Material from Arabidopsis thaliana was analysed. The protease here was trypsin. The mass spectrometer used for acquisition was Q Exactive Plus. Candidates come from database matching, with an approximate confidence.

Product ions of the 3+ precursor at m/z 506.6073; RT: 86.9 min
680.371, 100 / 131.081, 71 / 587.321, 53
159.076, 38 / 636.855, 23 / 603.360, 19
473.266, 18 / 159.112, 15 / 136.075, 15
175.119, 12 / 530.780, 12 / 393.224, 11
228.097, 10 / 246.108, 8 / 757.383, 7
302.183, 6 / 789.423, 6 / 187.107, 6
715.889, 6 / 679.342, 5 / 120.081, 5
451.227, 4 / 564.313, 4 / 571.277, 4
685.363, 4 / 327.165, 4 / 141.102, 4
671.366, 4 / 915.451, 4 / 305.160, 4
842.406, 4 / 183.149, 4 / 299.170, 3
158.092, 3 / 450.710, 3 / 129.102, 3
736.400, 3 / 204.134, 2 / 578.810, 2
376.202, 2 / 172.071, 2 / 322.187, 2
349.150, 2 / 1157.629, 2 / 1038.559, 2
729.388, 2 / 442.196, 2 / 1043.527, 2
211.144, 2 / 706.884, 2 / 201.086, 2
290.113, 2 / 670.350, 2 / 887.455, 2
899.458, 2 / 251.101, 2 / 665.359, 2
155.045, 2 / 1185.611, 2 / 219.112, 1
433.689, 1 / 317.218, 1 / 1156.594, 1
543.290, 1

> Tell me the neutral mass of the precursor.
Evaluating 3 × (m/z − 1.00728) gives 1516.800 Da.

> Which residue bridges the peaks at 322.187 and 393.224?
Subtraction gives 71.037, which matches the residue mass of alanine (A) (71.037).

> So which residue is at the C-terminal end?
Arginine, R.

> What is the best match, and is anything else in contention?
SASVLDRGEPIAFR
How sure: 0.99

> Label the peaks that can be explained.
imm F: 120.081
a2: 131.081
y1-NH3: 158.092
b2: 159.076
int. SV-CO: 159.112
y1: 175.119
int. PI-CO: 183.149
int. SV: 187.107
int. PI: 211.144
int. AF: 219.112
b3-H2O: 228.097
b3: 246.108
y5++: 302.183
y2-NH3: 305.160
y2: 322.187
b4-H2O: 327.165
y3: 393.224
y8++: 473.266
y9++: 530.780
y10-NH3++: 578.810
y10++: 587.321
y5: 603.360
y11++: 636.855
y12-H2O++: 671.366
y12++: 680.371
y13-H2O++: 706.884
y13++: 715.889
b7: 729.388
y7: 789.423
a9: 887.455
b9: 915.451
y9-NH3: 1043.527
Another precursor seems to contribute: KDHSDVSNQLYANYAIGK, charge 4, m/z 506.50; its peaks: y2 204.134, y3 317.218, y6 665.359, y7 736.400, y8 899.458